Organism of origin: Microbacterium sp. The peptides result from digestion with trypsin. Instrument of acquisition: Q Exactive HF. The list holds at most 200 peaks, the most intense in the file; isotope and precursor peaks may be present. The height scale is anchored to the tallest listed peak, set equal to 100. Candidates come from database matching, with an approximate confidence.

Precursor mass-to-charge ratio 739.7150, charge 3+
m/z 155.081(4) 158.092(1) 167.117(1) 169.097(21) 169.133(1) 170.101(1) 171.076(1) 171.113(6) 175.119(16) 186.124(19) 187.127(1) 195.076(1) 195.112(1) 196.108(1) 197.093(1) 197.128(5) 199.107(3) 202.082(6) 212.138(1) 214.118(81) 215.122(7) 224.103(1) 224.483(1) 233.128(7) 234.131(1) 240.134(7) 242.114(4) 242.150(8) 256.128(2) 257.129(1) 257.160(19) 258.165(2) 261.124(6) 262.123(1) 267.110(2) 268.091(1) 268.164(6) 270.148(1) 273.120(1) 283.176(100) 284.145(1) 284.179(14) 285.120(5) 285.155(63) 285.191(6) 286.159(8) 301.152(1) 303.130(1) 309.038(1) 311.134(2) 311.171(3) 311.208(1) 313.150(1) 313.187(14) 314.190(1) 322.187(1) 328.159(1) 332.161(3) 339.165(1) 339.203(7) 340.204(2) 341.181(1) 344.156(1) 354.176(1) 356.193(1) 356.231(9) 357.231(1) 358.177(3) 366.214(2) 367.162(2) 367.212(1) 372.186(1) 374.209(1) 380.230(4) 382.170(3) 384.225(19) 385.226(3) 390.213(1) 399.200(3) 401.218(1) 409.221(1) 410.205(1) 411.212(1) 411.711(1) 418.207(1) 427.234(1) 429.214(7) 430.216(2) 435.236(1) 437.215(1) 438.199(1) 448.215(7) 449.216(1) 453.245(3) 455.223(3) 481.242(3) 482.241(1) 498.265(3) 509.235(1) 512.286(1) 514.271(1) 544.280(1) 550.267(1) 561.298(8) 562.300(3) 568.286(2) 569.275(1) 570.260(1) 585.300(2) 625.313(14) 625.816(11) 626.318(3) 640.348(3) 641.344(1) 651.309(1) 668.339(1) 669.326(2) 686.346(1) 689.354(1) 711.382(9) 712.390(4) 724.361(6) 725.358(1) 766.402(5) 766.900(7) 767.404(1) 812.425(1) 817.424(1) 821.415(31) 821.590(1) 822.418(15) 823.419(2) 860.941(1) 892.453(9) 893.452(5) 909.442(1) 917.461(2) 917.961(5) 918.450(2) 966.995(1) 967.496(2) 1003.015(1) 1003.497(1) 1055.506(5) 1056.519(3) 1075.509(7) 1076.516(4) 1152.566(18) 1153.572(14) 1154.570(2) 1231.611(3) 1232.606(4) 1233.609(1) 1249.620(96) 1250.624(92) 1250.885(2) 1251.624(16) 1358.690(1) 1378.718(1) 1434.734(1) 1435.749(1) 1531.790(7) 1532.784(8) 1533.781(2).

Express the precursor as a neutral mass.
Taking the proton mass 1.00728 off the m/z and then multiplying by 3 gives 2216.123 Da.

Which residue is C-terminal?
Arginine, symbol R.

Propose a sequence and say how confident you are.
AAAAVNSTPGKPPYAPYISADR
How sure: almost certain

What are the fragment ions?
| m/z | ion |
|---|---|
| 175.119 | y1 |
| 448.215 | y4 |
| 561.298 | y5 |
| 724.361 | y6 |
| 821.415 | y7 |
| 411.212 | y7^2 |
| 892.453 | y8 |
| 1055.506 | y9 |
| 1152.566 | y10 |
| 1249.620 | y11 |
| 625.313 | y11^2 |
| 1434.734 | y13 |
| 1531.790 | y14 |
| 766.402 | y14^2 |
| 917.461 | y17^2 |
| 966.995 | y18^2 |
| 214.118 | b3 |
| 285.155 | b4 |
| 384.225 | b5 |
| 498.265 | b6 |
| 585.300 | b7 |
| 686.346 | b8 |
| 158.092 | y1-NH3 |
| 273.120 | y2-NH3 |
| 344.156 | y3-NH3 |
| 1231.611 | y11-H2O |
| 196.108 | b3-H2O |
| 366.214 | b5-H2O |
| 481.242 | b6-NH3 |
| 668.339 | b8-H2O |
| 669.326 | b8-NH3 |
| 1378.718 | b15-H2O |
| 186.124 | a3 |
| 257.160 | a4 |
| 356.231 | a5 |
| 155.081 | internal PG |
| 167.117 | internal PP-CO |
| 169.097 | internal AP |
| 171.113 | internal AV |
| 195.112 | internal PP |
| 199.107 | internal TP |
| 202.082 | internal NS |
| 233.128 | internal PY-CO |
| 242.150 | internal AAV |
| 256.128 | internal TPG |
| 261.124 | internal PY |
| 283.176 | internal PGK |
| 285.120 | internal NST-H2O |
| 301.152 | internal VNS |
| 303.130 | internal NST |
| 313.187 | internal AAAV |
| 332.161 | internal PYA |
| 356.193 | internal AAVN |
| 358.177 | internal PPY |
| 372.186 | internal AVNS |
| 374.209 | internal PYI |
| 380.230 | internal PGKP |
| 429.214 | internal PPYA |
| 640.348 | internal PGKPPY |
| 170.101 | internal AP 13C |
| 187.127 | a3 13C |
| 215.122 | b3 13C |
| 234.131 | internal PY-CO 13C |
| 258.165 | a4 13C |
| 284.179 | internal PGK 13C |
| 286.159 | b4 13C |
| 314.190 | internal AAAV 13C |
| 357.231 | a5 13C |
| 385.226 | b5 13C |
| 411.711 | y7^2 13C |
| 430.216 | internal PPYA 13C |
| 449.216 | y4 13C |
| 482.241 | b6-NH3 13C |
| 562.300 | y5 13C |
| 625.816 | y11^2 13C |
| 626.318 | y11^2 13C2 |
| 725.358 | y6 13C |
| 766.900 | y14^2 13C |
| 767.404 | y14^2 13C2 |
| 822.418 | y7 13C |
| 823.419 | y7 13C2 |
| 893.452 | y8 13C |
| 1153.572 | y10 13C |
| 1154.570 | y10 13C2 |
| 1232.606 | y11-H2O 13C |
| 1233.609 | y11-H2O 13C2 |
| 1250.624 | y11 13C |
| 1251.624 | y11 13C2 |
| 1435.749 | y13 13C |
| 1532.784 | y14 13C |
| 1533.781 | y14 13C2 |

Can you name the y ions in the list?
y1, y4, y5, y6, y7, y8, y9, y10, y11, y13, y14, y17 and y18.

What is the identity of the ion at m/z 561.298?
The peak at m/z 561.298 is the ion y5, which here means the last 5 residues (ISADR), charge 1+.

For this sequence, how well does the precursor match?
Theoretical m/z 739.7148; mass error +0.3 ppm.

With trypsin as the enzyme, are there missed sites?
There are none.